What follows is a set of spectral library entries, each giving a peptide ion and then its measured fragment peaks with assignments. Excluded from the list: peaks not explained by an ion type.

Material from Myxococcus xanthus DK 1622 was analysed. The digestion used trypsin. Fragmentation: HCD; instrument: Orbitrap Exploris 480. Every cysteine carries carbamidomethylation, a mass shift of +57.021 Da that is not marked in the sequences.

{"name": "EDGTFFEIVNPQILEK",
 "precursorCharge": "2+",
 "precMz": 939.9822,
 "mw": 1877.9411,
 "msms": [[258.147, 8, "y2-H2O"], [267.152, 7, "int(FF-CO)"], [276.157, 12, "y2"], [277.120, 17, "int(FE)"], [295.144, 10, "int(FF)"], [302.099, 7, "b3"], [339.205, 13, "int(PQI)"], [385.136, 54, "b4-H2O"], [389.240, 36, "y3"], [390.200, 7, "int(FEI)"], [403.151, 25, "b4"], [424.190, 12, "int(FFE)"], [502.327, 14, "y4"], [522.223, 11, "a5"], [532.205, 47, "b5-H2O"], [550.223, 14, "b5"], [581.333, 9, "int(PQILE)"], [679.265, 25, "b6-H2O"], [697.289, 11, "b6"], [727.435, 100, "y6"], [808.308, 17, "b7-H2O"], [826.321, 15, "b7"], [841.478, 83, "y7"], [1020.476, 6, "b9-H2O"], [1038.481, 8, "b9"], [1053.629, 74, "y9"], [1182.674, 82, "y10"], [1329.742, 80, "y11"], [1476.815, 35, "y12"]]}
Assignment confidence: 99%